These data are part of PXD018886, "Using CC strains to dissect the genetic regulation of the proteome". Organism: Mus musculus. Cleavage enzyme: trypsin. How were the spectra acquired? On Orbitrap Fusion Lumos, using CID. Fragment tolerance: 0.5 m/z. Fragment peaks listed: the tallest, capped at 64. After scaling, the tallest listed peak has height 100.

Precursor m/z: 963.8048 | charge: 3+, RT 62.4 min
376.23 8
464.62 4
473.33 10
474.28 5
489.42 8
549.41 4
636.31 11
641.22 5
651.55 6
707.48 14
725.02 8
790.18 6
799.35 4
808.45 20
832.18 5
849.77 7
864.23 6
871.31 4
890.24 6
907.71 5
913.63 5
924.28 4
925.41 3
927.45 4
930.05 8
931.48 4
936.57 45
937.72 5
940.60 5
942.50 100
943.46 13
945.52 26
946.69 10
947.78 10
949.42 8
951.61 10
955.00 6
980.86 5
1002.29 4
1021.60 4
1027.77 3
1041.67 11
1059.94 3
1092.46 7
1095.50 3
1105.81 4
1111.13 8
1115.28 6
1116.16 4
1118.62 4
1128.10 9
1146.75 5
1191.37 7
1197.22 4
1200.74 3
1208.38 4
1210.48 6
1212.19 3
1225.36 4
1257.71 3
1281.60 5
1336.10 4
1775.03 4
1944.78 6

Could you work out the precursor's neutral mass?
The calculation (m/z − 1.00728) × 3 returns 2888.393 Da.

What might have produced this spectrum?
1. (tmt)-C(cam)EM(ox)ASTGEVAC(cam)FGEGIHTAFLK(tmt) 99%

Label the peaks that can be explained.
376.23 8 y1
464.62 4 unknown
473.33 10 y6++
474.28 5 unknown
489.42 8 y2
549.41 4 unknown
636.31 11 y3
641.22 5 unknown
651.55 6 y10++
707.48 14 y4
725.02 8 y11++
790.18 6 unknown
799.35 4 unknown
808.45 20 y5
832.18 5 unknown
849.77 7 unknown
864.23 6 unknown
871.31 4 unknown
890.24 6 unknown
907.71 5 unknown
913.63 5 unknown
924.28 4 unknown
925.41 3 unknown
927.45 4 y6-H2O
930.05 8 unknown
931.48 4 unknown
936.57 45 unknown
937.72 5 unknown
940.60 5 unknown
942.50 100 unknown
943.46 13 unknown
945.52 26 y6
946.69 10 y6 iso1
947.78 10 unknown
949.42 8 unknown
951.61 10 unknown
955.00 6 y15++
980.86 5 unknown
1002.29 4 unknown
1021.60 4 unknown
1027.77 3 unknown
1041.67 11 b17++ or y7-NH3
1059.94 3 unknown
1092.46 7 b18++
1095.50 3 unknown
1105.81 4 unknown
1111.13 8 unknown
1115.28 6 unknown
1116.16 4 unknown
1118.62 4 b19-H2O++
1128.10 9 unknown
1146.75 5 unknown
1191.37 7 unknown
1197.22 4 unknown
1200.74 3 unknown
1208.38 4 unknown
1210.48 6 b9
1212.19 3 unknown
1225.36 4 unknown
1257.71 3 b21++
1281.60 5 b10
1336.10 4 unknown
1775.03 4 unknown
1944.78 6 b16

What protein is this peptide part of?
Carbamoyl-phosphate synthase [ammonia], mitochondrial (Cps1, Q8C196), residues 1327 to 1348.

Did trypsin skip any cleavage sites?
Count: 0.